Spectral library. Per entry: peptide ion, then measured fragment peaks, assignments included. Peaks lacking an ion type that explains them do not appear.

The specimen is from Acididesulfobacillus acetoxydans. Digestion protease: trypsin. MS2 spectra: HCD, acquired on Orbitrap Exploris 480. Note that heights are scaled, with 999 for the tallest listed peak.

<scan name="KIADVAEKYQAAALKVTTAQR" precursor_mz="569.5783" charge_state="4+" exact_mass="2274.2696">
<mz>101.072 101.108 136.076 175.120 228.172 242.188 286.141 374.216 402.244 428.253 475.265 510.294 529.822 567.328 576.313 598.357 616.688 620.860 629.370 675.383 678.708 680.367 710.904 716.404 727.406 736.912 774.949 803.481 839.467 855.499 874.990 916.563 987.588</mz>
<intensity>63 65 311 138 67 121 63 105 139 107 305 66 90 92 999 79 160 116 120 684 399 198 222 224 152 120 112 197 104 65 133 75 64</intensity>
<ann>"imm Q" "a1" "imm Y" "y1" "internal-KV" "b2" "internal-ADV" "y3" "y7++" "b4" "y4" "b5-NH3" "y10++" "b16+++" "y5" "b6" "y17+++" "y12-NH3++" "y12++" "y6" "y19+++" "b13++" "y13++" "y20+++" "b7" "b14++" "y14++" "y7" "y15++" "b8" "y16++" "y8" "y9"</ann>
</scan>
Match probability: 99%

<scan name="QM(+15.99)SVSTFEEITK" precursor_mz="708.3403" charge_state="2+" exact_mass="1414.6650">
<mz>101.072 102.056 129.103 130.087 147.113 159.113 161.093 187.109 189.089 230.152 248.162 259.075 276.103 346.108 361.247 406.163 444.195 445.175 490.290 619.335 699.337 699.840 766.402 867.453 908.385 954.484 1037.429 1140.583 1150.526</mz>
<intensity>124 90 313 99 240 235 115 71 89 72 468 449 177 461 130 72 82 144 208 128 839 883 193 268 71 999 183 468 82</intensity>
<ann>"a1" "imm E" "y1-H2O" "y1-NH3" "y1" "internal-SV-CO" "internal-ST-CO" "internal-SV" "internal-ST" "y2-H2O" "y2" "b2-NH3" "b2" "b3-NH3" "y3" "internal-FEE" "b4-H2O" "b4-NH3" "y4" "y5" "prec-H2O++" "prec-H2O++ iso1" "y6" "y7" "b8-H2O" "y8" "b9-H2O" "y10" "b10-H2O"</ann>
</scan>
Match probability: 99%

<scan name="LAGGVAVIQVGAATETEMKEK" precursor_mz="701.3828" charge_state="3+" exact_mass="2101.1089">
<mz>101.072 104.053 129.103 143.119 157.134 171.114 185.129 214.119 228.136 242.151 270.183 285.156 299.173 341.220 370.249 398.242 469.284 568.345 711.354 765.389 767.900 817.431 817.935 852.952 894.431 959.507 995.027 1066.512 1137.556 1194.573 1293.633 1404.688 1421.711 1534.790</mz>
<intensity>109 231 278 111 676 186 446 92 115 298 152 314 141 165 139 188 88 149 98 131 238 87 96 290 134 262 109 267 141 999 440 134 226 186</intensity>
<ann>"imm Q" "imm M" "y1-H2O" "internal-VA-CO" "a2" "internal-VA" "b2" "internal-GGV" "internal-QV" "b3" "internal-VAV" "internal-QVG" "b4" "internal-VIQ" "a5" "b5" "b6" "b7" "y13++" "y6" "y14++" "y15++" "y15++ iso1" "y16++" "y7" "y19++" "y20++" "y9" "y10" "y11" "y12" "y13-NH3" "y13" "y14"</ann>
</scan>
Match probability: 99%

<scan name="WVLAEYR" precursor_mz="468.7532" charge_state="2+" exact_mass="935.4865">
<mz>136.076 158.093 159.092 175.120 185.129 258.161 286.156 314.170 321.158 338.184 399.240 460.238 521.242 538.264 634.326 651.349 750.418</mz>
<intensity>14 22 255 82 17 479 113 17 40 195 12 30 11 247 24 999 329</intensity>
<ann>"imm Y" "y1-NH3" "imm W" "y1" "internal-LA" "a2" "b2" "internal-LAE" "y2-NH3" "y2" "b3" "prec-NH3++" "y4-NH3" "y4" "y5-NH3" "y5" "y6"</ann>
</scan>
Match probability: 99%

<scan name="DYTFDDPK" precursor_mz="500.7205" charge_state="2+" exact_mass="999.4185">
<mz>120.082 129.103 130.087 136.076 147.114 226.157 244.167 251.104 279.100 474.221 621.290 722.342</mz>
<intensity>138 489 119 307 267 124 999 940 160 93 170 421</intensity>
<ann>"imm F" "y1-H2O" "y1-NH3" "imm Y" "y1" "y2-H2O" "y2" "a2" "b2" "y4" "y5" "y6"</ann>
</scan>
Match probability: 99%